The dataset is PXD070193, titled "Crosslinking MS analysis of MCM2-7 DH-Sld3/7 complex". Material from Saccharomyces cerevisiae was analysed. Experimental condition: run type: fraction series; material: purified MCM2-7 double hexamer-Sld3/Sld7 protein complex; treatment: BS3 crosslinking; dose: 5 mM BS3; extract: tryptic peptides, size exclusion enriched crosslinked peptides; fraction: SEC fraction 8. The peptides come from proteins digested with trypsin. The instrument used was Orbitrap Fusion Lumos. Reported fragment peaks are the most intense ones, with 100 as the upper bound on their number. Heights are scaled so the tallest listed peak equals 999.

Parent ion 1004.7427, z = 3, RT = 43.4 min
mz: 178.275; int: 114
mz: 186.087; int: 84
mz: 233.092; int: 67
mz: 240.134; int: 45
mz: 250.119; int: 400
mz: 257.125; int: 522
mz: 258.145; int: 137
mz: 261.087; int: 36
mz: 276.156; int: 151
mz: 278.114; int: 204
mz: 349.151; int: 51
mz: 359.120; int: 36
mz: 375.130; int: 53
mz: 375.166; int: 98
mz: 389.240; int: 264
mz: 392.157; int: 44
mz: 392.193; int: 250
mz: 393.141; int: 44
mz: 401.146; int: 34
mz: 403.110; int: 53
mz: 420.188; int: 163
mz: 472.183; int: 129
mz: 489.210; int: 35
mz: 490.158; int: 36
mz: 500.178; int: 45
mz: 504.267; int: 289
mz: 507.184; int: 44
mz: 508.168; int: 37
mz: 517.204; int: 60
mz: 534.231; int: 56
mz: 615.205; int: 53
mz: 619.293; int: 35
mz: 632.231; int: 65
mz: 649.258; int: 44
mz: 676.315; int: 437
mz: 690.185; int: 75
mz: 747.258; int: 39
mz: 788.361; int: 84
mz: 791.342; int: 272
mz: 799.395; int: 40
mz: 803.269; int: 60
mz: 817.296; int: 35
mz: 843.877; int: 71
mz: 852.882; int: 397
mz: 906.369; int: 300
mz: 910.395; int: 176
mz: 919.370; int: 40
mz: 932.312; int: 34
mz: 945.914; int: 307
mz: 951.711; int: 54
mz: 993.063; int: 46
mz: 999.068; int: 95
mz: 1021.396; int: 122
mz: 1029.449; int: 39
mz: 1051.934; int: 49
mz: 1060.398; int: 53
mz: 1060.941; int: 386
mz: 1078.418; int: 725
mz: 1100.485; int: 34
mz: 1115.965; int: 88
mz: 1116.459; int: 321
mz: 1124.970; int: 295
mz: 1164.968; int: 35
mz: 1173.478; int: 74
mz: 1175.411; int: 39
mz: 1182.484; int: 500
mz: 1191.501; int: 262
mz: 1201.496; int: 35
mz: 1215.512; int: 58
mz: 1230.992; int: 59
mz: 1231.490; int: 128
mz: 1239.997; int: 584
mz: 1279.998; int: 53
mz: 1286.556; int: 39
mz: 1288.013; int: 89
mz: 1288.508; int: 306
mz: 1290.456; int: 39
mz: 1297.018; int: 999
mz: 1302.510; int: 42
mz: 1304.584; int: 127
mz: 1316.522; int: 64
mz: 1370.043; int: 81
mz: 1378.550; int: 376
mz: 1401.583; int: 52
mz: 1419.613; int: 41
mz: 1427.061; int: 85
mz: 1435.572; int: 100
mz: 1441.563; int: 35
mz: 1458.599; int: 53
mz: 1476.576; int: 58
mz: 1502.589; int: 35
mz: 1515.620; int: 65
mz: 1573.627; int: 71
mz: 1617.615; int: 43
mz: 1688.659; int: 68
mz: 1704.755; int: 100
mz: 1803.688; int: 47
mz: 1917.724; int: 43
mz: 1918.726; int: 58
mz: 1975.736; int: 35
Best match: AANYNDDQDDADERDLLGDDDGDDLEK [0.99]
PTMs: none
Elemental formula: C119H178N34O58
Calculated mass: 3011.2024 Da
Mass error: +1.3 ppm
Explained intensity: 83%
Bond coverage: 23 of 26
Source protein: DNA replication licensing factor MCM3 (MCM3, P24279)
Position in protein: 53-79
Species: Saccharomyces cerevisiae
Peptide ends: one end was not made by the enzyme
Order not shown by the fragments: E26-K27
What each peak is:
* 1297.018 = y23++
* 1078.418 = y10+
* 1239.997 = y22++
* 257.125 = b3+
* 1182.484 = y21++
* 676.315 = y6+
* 250.119 = internal-NY-CO
* 852.882 = y15++
* 1060.941 = y19++
* 1378.550 = y24++
* 1116.459 = y20-NH3++
* 945.914 = y17++
* 1288.508 = y23-NH3++
* 906.369 = y8+
* 1124.970 = y20++
* 504.267 = y4+
* 791.342 = y7+
* 389.240 = y3+
* 1191.501 = y11+
* 392.193 = a4+
* 278.114 = internal-NY
* 910.395 = y16++
* 420.188 = b4+
* 276.156 = y2+
* 258.145 = y2-H2O+
* 1231.490 = y22-NH3++
* 1304.584 = y12+
* 1021.396 = y9+
* 1435.572 = y25++
* 1704.755 = y15+
* 999.068 = prec-NH3+++
* 1288.013 = y23-H2O++
* 1115.965 = y20-H2O++
* 1427.061 = y25-NH3++
* 788.361 = y14++
* 186.087 = internal-AN
* 1370.043 = y24-NH3++
* 843.877 = y15-H2O++
* 632.231 = b6-NH3+
* 517.204 = b5-NH3+
* 1230.992 = y22-H2O++
* 534.231 = b5+
* 403.110 = internal-GDDD
* 1060.398 = y10-H2O+
* 349.151 = internal-ANY
* 1051.934 = y19-H2O++
* 507.184 = internal-NYND
* 649.258 = b6+
* 393.141 = internal-YND
* 392.157 = internal-NYN
* 1419.613 = y13+
* 919.370 = y24+++
* 1290.456 = b12-H2O+
* 747.258 = b7-NH3+
* 508.168 = internal-YNDD
* 359.120 = internal-DDQ
* 619.293 = y5+